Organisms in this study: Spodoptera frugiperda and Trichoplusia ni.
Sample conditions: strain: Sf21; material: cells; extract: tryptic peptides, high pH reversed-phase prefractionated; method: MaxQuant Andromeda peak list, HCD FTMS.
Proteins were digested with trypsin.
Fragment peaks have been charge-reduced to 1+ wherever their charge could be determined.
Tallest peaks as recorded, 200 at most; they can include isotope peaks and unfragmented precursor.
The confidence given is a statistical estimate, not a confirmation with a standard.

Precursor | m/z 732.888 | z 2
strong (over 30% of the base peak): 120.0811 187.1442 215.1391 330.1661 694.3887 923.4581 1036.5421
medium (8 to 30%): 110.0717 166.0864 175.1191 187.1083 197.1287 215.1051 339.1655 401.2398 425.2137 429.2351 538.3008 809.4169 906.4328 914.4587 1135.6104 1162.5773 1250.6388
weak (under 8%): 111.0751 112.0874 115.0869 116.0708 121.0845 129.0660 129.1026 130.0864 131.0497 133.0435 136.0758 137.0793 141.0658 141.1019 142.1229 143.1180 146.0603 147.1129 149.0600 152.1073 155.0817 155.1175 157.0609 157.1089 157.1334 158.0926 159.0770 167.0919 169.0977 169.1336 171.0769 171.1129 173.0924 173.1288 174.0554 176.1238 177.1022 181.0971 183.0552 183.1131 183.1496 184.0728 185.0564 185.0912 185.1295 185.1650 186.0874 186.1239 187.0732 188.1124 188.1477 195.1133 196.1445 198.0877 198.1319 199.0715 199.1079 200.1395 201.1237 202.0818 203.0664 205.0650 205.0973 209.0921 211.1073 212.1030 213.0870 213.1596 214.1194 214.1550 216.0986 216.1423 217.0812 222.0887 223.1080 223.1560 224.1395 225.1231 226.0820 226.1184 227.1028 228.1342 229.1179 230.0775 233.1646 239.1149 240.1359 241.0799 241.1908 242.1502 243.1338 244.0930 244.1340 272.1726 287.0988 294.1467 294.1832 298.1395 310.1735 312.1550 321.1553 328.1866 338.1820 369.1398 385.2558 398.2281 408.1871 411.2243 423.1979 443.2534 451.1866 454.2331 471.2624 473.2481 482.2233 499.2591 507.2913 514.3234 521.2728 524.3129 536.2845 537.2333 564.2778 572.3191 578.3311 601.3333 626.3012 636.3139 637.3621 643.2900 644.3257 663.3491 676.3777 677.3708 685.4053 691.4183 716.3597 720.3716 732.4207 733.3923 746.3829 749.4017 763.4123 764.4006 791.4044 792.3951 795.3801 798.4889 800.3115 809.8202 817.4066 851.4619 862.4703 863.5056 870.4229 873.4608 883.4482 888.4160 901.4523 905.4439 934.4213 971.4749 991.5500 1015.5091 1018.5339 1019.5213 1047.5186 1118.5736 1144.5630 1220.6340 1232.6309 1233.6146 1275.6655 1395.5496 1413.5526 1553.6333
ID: TLDVINN(+0.98)GVLSYR (99%)
Chemical formula: C64H105N17O22; Calculated monoisotopic mass: 1463.7620 Da; Backbone bonds with an ion: 11 of 12; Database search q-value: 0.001; Precursor neutral mass: 1463.761 Da; Residues whose order the peaks leave open: T1-L2
Peak identities:
| m/z | ion |
|---|---|
| 330.17 | b(3) |
| 187.14 | a(2) |
| 694.39 | y(6) |
| 923.46 | y(8) |
| 215.14 | b(2) |
| 1036.54 | y(9) |
| 809.42 | y(7) |
| 175.12 | y(1) |
| 1250.64 | y(11) |
| 401.24 | a(4) |
| 429.24 | b(4) |
| 906.43 | y(8)-NH3 |
| 425.21 | y(3) |
| 197.13 | b(2)-H2O |
| 1135.61 | y(10) |
| 538.30 | y(4) |
| 338.18 | y(2) |
| 188.15 | a(2) isotope |
| 136.08 | Imm-Y |
| 411.22 | b(4)-H2O |
| 328.19 | internal LDV |
| 312.16 | b(3)-H2O |
| 229.12 | internal LD |
| 216.14 | b(2) isotope |
| 185.17 | internal VI-CO |
| 1019.52 | y(9)-NH3 |
| 792.40 | y(7)-NH3 |
| 228.13 | internal IN |
| 201.12 | internal LS |
| 200.14 | internal IN-CO |
| 287.10 | internal NN(+0.98)G |
| 791.40 | y(7)-H2O |
| 408.19 | y(3)-NH3 |
| 637.36 | y(5) |
| 230.08 | internal NN(+0.98) |
| 158.09 | y(1)-NH3 |
| 321.16 | y(2)-NH3 |
| 213.16 | internal VI |
| 1233.61 | y(11)-NH3 |
| 183.11 | internal LS-H2O |
| 521.27 | y(4)-NH3 |
| 905.44 | y(8)-H2O |
| 1018.53 | y(9)-H2O |
| 198.13 | b(2)-H2O isotope |
| 524.31 | b(5)-H2O |
| 173.13 | internal LS-CO |
| 112.09 | Imm-R-NH3 |
| 176.12 | y(1) isotope |
| 202.08 | internal NN(+0.98)-CO |
| 157.11 | y(1)-H2O |
| 1232.63 | y(11)-H2O |
| 676.38 | y(6)-H2O |
| 137.08 | Imm-Y isotope |